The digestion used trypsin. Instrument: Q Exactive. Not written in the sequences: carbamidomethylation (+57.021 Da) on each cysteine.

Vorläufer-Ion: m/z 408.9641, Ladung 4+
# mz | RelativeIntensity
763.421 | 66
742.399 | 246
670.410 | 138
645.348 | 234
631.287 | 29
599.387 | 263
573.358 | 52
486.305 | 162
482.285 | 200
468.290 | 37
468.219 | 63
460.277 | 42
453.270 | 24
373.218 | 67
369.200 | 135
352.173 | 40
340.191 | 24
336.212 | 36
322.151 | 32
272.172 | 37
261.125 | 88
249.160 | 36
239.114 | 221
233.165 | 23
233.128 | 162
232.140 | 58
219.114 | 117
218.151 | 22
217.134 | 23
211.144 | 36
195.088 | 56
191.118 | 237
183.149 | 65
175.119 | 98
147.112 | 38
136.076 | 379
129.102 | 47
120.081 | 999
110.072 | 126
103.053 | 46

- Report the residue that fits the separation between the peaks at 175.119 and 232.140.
  The spacing of 57.021 matches glycine (G), whose residue mass is 57.021.

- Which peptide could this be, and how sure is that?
  THTQYFIPYIHGR - secure, 99%

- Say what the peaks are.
  y1 = 175.119, y2 = 232.140, y3 = 369.200, y4 = 482.285, y5 = 645.348, y6 = 742.399, b2 = 239.114, b4 = 468.219, b5 = 631.287, y3-NH3 = 352.173, b3-H2O = 322.151, internal IP-CO = 183.149, internal HG = 195.088, internal IP = 211.144, internal PY-CO = 233.128, internal PY = 261.125, imm(H) = 110.072, imm(F) = 120.081, imm(Y) = 136.076

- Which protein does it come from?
  Uncharacterized protein (HMPREF9195_02279, A0AA87TE37, Treponema medium), residues 217 to 229.